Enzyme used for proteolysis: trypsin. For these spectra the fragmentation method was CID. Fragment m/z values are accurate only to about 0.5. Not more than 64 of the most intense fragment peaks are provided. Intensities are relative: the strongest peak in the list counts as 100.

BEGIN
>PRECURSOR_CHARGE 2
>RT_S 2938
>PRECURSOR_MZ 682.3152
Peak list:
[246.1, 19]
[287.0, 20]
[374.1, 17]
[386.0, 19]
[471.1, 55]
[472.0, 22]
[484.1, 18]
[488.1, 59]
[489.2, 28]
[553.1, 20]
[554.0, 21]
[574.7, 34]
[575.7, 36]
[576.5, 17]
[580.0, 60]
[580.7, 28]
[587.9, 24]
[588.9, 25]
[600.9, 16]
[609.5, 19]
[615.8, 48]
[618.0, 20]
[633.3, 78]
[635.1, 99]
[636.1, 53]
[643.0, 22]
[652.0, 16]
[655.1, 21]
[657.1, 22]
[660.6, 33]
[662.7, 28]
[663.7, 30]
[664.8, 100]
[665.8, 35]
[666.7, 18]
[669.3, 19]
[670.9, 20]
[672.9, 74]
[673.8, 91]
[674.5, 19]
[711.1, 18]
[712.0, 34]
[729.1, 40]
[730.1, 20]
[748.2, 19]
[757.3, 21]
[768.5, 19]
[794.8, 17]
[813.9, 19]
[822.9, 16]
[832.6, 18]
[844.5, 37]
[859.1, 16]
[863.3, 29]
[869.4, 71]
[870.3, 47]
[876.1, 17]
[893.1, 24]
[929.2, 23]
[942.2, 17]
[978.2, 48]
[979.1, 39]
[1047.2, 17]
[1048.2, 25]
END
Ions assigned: y2 +AR 246.1 | y3 +Q 374.1 | y4 +N 488.1 | y5 +F 635.1 | y6 +I 748.2 | y7 +D 863.3 | y8 +D 978.2 | b3 +GND 287.0 | b4 +V 386.0 | b7 +DDI 729.1 | b8 +F 876.1 | b5-NH3 484.1 | b7-H2O 711.1 | b8-NH3 859.1 | p-H2O^2 672.9 | y5 13C 636.1 | b7 13C 730.1
Putative peptide: GNDVDDIFNQAR [99%]
Mods: none
Calculated mass: 1362.6164 Da
Mass error: -0.4 ppm
Intensity explained: 29%
Bond coverage: 8 of 11
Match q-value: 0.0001
Neutral mass: 1362.616 Da